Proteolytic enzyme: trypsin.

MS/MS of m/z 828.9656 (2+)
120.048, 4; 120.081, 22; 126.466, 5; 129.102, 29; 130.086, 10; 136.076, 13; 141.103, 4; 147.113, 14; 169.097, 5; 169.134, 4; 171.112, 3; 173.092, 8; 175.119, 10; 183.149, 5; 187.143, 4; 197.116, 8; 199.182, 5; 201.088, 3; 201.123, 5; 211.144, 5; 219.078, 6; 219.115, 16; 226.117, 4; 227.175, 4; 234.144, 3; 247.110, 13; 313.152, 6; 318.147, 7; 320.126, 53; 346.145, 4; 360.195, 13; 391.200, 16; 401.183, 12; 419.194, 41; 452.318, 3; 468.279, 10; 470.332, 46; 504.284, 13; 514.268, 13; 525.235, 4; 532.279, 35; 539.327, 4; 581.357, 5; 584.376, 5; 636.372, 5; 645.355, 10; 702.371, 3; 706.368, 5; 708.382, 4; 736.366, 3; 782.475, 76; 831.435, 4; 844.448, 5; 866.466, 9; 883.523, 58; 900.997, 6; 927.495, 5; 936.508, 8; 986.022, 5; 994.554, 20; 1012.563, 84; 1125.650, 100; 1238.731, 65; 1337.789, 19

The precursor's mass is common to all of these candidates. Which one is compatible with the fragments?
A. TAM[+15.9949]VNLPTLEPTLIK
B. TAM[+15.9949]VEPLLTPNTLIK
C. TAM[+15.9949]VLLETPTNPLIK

C

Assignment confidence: secure, 99%
Ion assignments: 1125.650 y10, 1012.563 y9, 782.475 y7, 1238.731 y11, 883.523 y8, 320.126 b3, 470.332 y4, 419.194 b4, 532.279 b5, 129.102 y1-H2O, 994.554 y9-H2O, 1337.789 y12, 219.115 int M[+15.9949]V-CO, 391.200 a4, 147.113 y1, 247.110 int M[+15.9949]V, 514.268 b5-H2O, 360.195 int M[+15.9949]VL, 504.284 a5, 401.183 b4-H2O, 130.086 y1-NH3, 468.279 b5-CH4SO, 173.092 b2, 318.147 int AM[+15.9949]V, 219.078 int AM[+15.9949], 313.152 int PTN, 211.144 int PL, 183.149 int PL-CO, 584.376 y5, 636.372 int PTNPLI, 199.182 int LL-CO, 227.175 int LL, 452.318 y4-H2O